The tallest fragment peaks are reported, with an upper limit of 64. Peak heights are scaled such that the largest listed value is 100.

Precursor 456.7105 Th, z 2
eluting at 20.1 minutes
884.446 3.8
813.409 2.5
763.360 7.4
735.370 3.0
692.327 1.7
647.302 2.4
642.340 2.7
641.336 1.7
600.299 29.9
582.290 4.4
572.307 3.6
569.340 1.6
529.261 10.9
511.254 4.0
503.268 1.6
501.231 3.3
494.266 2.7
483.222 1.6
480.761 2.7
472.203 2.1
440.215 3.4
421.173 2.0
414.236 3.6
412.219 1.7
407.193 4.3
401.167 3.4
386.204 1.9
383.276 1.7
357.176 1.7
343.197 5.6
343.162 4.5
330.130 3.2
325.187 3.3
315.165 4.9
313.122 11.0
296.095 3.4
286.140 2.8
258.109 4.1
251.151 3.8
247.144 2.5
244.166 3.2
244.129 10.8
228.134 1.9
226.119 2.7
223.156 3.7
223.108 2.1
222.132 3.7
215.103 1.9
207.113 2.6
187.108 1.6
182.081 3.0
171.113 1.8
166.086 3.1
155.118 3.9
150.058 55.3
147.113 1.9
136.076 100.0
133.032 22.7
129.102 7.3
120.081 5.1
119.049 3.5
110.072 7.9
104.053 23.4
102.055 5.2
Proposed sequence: KDVDAAYM (prob. 98%)
PTMs: none
Chemical formula: C39H61N9O14S
Calculated mass: 911.4059 Da
Share of listed intensity explained: 67%
Bonds covered: 5 of 7
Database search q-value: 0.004
Neutral mass: 911.406 Da
Peptide ends: one end was not made by the enzyme
Residues the ladder does not order: K1-D2, D4-A5
Fragment matches: {"imm. M": 104.053, "imm. Y": 136.076, "y1+": 150.058, "int DV-CO": 187.108, "int DV": 215.103, "b2-H2O+": 226.119, "b2+": 244.129, "int DAA": 258.109, "int VDA": 286.140, "y2+": 313.122, "b3-H2O+": 325.187, "int DVD": 330.130, "b3+": 343.197, "int VDAA": 357.176, "int DVDA": 401.167, "int DAAY": 421.173, "b4-H2O+": 440.215, "b5-H2O+": 511.254, "b5+": 529.261, "a6+": 572.307, "b6-H2O+": 582.290, "b6+": 600.299, "a7+": 735.370, "b7+": 763.360}

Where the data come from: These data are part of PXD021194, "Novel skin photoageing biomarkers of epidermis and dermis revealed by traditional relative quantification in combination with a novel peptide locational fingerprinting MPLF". The sample derives from Homo sapiens. Conditions of this sample: material: skin epidermis. Cleaved with trypsin. MS/MS on Q Exactive, fragmentation by HCD.